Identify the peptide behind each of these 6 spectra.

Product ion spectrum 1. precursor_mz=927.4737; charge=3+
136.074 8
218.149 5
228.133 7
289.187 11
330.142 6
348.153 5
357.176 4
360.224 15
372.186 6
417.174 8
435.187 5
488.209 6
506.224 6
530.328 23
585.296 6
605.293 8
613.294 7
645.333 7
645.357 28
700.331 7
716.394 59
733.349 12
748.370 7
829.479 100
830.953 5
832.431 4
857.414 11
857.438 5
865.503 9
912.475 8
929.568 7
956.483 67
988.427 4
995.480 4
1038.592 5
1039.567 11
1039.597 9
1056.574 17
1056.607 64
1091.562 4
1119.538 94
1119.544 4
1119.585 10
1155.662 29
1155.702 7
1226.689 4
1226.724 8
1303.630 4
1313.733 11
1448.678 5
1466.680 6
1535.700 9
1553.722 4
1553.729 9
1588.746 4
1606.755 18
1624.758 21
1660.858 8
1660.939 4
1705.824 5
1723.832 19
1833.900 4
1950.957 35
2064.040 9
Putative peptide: KEDPSGPFVYPSYSAVQVIADGIAAAK [secure]
Modified residues: none
Theoretical neutral mass: 2779.4069 Da
Cleavages seen: 13 of 26
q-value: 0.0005
Stretches of unproven order: K1-V9, P11-Y13, Q17-V18, G22-I23, A26-K27
Labelled peaks:
- 829.479: y9
- 1056.607: y11
- 716.394: y8
- 1155.662: y12
- 645.357: y7
- 530.328: y6
- 360.224: y4
- 1313.733: y14
- 289.187: y3
- 1039.567: y11-NH3
- 1226.724: y13
- 605.293: internal PSYSAV
- 136.074: Imm-Y
- 912.475: y18 2+
- 1660.858: y17
- 228.133: internal VQ
- 330.142: internal YPS-H2O
- 506.224: internal PSYSA
- 218.149: y2
- 348.153: internal YPS
- 830.953: y17 2+
- 1038.592: y11-H2O
- 435.187: internal PSYS
- 357.176: internal IADG

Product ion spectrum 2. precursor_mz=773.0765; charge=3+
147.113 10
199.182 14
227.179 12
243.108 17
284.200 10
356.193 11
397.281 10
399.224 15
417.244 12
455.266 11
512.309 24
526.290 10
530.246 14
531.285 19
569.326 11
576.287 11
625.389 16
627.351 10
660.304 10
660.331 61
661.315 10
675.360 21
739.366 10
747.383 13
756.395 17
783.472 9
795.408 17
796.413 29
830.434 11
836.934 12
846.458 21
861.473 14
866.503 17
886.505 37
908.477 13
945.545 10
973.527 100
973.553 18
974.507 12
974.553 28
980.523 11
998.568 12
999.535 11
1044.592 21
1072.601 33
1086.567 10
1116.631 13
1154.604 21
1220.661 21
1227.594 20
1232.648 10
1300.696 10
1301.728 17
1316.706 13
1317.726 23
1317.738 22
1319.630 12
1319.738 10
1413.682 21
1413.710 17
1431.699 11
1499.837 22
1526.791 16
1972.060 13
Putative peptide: IIGIDLGTTNSC[Carbamidomethyl]VSILENGNVK [secure]
Modified residues: carbamidomethylation on C12
Theoretical neutral mass: 2316.1995 Da
Cleavages seen: 15 of 21
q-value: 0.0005
Organism: Pseudomonas syringae
Stretches of unproven order: G7-T8, T9-N10, G19-V21
Labelled peaks:
- 973.527: y9
- 660.331: y6
- 886.505: y8
- 1072.601: y10
- 512.309: b5
- 1227.594: b12-H2O
- 531.285: y5
- 866.503: b9-H2O
- 1413.710: b14-H2O
- 756.395: y7-NH3
- 1526.791: b15-H2O
- 625.389: b6
- 399.224: internal IGID
- 199.182: a2
- 998.568: b10
- 417.244: y4
- 227.179: b2
- 1431.699: b14
- 980.523: b10-H2O
- 397.281: b4
- 284.200: b3
- 147.113: y1
- 1232.648: y11
- 783.472: b8

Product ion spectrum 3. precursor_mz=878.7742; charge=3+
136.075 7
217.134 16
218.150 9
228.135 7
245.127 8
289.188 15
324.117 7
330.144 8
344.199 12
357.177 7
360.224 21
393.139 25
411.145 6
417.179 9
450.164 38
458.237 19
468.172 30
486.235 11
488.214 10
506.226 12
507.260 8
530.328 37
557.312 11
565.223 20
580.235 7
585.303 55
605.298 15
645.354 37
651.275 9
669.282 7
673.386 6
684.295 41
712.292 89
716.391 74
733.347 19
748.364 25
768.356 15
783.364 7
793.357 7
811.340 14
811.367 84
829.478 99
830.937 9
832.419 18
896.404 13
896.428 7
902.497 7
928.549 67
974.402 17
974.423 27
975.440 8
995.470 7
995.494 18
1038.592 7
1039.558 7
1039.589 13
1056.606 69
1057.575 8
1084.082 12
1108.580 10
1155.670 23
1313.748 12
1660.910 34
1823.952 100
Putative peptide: [Gln->pyro-Glu]-QDPSGPFVYPSYSAVQVIADGIAAAK [secure]
Modified residues: cyclisation to pyroglutamate on the N-terminus
Theoretical neutral mass: 2633.3013 Da
Cleavages seen: 18 of 25
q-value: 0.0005
Stretches of unproven order: Q1-P3, P10-Y12, S13-A14, G21-I22, A25-K26
Labelled peaks:
- 1823.952: y18
- 829.478: y9
- 712.292: b7
- 811.367: b8
- 716.391: y8
- 1056.606: y11
- 928.549: y10
- 585.303: internal PSGPFV
- 684.295: a7
- 450.164: b5-H2O
- 645.354: y7
- 530.328: y6
- 1660.910: y17
- 468.172: b5
- 974.423: b9
- 393.139: b4-H2O
- 1155.670: y12
- 360.224: y4
- 565.223: b6
- 217.134: internal PF-CO
- 289.188: y3
- 1039.589: y11-NH3
- 1313.748: y14
- 506.226: internal PSYSA
- 344.199: internal PFV
- 1084.082: y21 2+
- 486.235: internal PSGPF
- 218.150: y2
- 830.937: y17 2+
- 507.260: internal PFVY
- 245.127: internal PF
- 793.357: b8-H2O
- 783.364: a8
- 228.135: internal VQ
- 1038.592: y11-H2O
- 357.177: internal IADG
- 136.075: Imm-Y
- 324.117: b3
- 411.145: b4

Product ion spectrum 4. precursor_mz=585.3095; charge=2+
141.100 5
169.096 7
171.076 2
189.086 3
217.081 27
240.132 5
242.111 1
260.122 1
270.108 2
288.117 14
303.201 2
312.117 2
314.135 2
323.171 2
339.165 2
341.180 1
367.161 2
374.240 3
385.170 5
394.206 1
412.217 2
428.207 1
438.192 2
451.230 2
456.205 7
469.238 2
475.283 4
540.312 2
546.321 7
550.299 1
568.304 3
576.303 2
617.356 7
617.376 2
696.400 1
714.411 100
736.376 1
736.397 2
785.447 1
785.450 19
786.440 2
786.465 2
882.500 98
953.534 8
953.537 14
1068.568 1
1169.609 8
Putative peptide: TDAPAPAATAGVK [secure]
Modified residues: none
Theoretical neutral mass: 1168.6088 Da
Cleavages seen: 10 of 12
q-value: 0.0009
Stretches of unproven order: G11-K13
Labelled peaks:
- 714.411: y8
- 882.500: y10
- 217.081: b2
- 785.450: y9
- 288.117: b3
- 953.537: y11
- 1169.609: parent
- 617.356: y7
- 169.096: internal AP
- 456.205: b5
- 546.321: y6
- 240.132: internal APA
- 385.170: b4
- 141.100: internal AP-CO
- 475.283: y5
- 374.240: y4
- 189.086: a2
- 303.201: y3
- 469.238: internal PAATAG
- 438.192: b5-H2O
- 367.161: b4-H2O
- 576.303: parent-H2O 2+
- 270.108: b3-H2O
- 412.217: internal PAATA
- 696.400: y8-H2O
- 341.180: internal PAAT
- 1068.568: y12
- 260.122: a3

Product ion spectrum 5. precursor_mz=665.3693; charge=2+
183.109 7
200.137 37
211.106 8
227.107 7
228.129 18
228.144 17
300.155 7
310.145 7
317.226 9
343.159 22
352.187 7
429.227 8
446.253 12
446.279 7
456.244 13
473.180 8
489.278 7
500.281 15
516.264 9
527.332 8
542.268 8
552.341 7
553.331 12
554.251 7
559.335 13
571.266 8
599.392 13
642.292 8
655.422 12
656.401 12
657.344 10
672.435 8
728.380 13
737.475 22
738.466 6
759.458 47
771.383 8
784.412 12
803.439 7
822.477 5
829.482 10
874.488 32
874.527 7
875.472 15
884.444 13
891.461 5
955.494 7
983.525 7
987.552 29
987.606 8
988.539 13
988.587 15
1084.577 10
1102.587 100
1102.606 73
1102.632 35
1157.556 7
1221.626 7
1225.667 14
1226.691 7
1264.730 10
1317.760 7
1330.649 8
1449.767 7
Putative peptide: NLDLDSIIAEVK [secure]
Modified residues: none
Theoretical neutral mass: 1328.7187 Da
Cleavages seen: 8 of 11
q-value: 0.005
Stretches of unproven order: N1-L2, E10-K12
Labelled peaks:
- 1102.606: y10
- 759.458: y7
- 200.137: a2
- 874.488: y8
- 987.552: y9
- 343.159: b3
- 228.129: b2
- 559.335: y5
- 456.244: b4
- 446.253: y4
- 1084.577: y10-H2O
- 429.227: y4-NH3
- 571.266: b5
- 771.383: b7
- 211.106: b2-NH3
- 672.435: y6
- 554.251: b5-NH3
- 955.494: b9
- 300.155: internal AEV

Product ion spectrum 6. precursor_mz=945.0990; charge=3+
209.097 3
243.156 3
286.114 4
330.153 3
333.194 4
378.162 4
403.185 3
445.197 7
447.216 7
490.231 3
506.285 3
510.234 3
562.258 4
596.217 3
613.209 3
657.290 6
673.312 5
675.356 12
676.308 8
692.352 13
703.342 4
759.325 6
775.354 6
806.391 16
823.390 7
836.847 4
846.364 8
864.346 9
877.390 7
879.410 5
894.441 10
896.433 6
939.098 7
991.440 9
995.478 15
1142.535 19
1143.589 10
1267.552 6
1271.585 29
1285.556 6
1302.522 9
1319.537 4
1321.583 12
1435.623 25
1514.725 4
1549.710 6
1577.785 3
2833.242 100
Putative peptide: TSDVNSATSQFFINTNDNAMLDNGTR [probable]
Modified residues: none
Theoretical neutral mass: 2832.2621 Da
Cleavages seen: 8 of 25
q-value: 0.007
Stretches of unproven order: T1-V4, N5-Q10, T15-A19, M20-L21, D22-N23, G24-R26
Labelled peaks:
- 1435.623: y13
- 806.391: y7
- 1321.583: y12
- 991.440: b10
- 846.364: b9-NH3
- 939.098: parent-H2O 3+
- 657.290: b7-H2O
- 1267.552: b12-H2O
- 1285.556: b12
- 759.325: b8-NH3
- 562.258: y5
- 333.194: y3
- 403.185: b4
- 510.234: internal SQFF

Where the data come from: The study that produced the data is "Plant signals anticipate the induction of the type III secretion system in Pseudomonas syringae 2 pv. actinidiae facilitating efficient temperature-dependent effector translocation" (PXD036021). The sample was sourced from Pseudomonas syringae. Cleavage enzyme: trypsin. Instrument = TripleTOF 5600.